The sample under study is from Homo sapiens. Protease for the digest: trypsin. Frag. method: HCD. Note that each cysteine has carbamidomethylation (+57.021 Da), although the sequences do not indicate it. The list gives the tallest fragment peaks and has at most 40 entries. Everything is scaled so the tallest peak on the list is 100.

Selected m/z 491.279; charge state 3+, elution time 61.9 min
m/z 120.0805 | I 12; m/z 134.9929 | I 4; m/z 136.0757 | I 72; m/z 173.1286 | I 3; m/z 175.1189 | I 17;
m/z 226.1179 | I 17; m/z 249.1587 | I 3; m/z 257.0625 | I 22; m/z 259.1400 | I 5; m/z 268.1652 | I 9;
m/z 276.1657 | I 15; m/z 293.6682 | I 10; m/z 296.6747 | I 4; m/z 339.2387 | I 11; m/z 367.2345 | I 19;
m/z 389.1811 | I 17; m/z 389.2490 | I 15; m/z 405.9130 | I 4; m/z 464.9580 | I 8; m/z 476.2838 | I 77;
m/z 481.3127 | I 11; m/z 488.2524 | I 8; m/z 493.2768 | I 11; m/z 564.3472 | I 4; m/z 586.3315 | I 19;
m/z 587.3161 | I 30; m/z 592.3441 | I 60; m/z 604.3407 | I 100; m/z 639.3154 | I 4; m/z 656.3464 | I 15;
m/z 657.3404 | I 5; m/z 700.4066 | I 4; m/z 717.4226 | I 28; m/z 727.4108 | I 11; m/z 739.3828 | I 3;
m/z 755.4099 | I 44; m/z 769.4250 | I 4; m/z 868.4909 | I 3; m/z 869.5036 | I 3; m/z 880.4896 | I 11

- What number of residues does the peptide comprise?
  13 amino acid residues.

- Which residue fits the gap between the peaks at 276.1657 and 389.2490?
  The peaks are 113.0833 apart, matching leucine or isoleucine (L/I) with residue mass 113.0841.

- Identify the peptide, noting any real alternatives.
  VPGLPQYLQSLTR
Match confidence: confident, 99%

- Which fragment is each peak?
  y_5 at 604.34, y_4 at 476.28, imm Y at 136.08, b_6 at 592.34, b_7 at 755.41, y_5-NH3 at 587.32, y_6 at 717.42, b_4 at 367.23, y_5-H2O at 586.33, int. PQ at 226.12, int. PQY at 389.18, y_1 at 175.12, y_2 at 276.17, y_3 at 389.25, a_4 at 339.24, a_7 at 727.41, y_7 at 880.49, int. PGLPQ at 493.28, y_5-H2O++ at 293.67, int. PGL at 268.17, y_2-NH3 at 259.14, a_6 at 564.35, y_6-NH3 at 700.41, b_8 at 868.49

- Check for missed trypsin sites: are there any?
  It has none.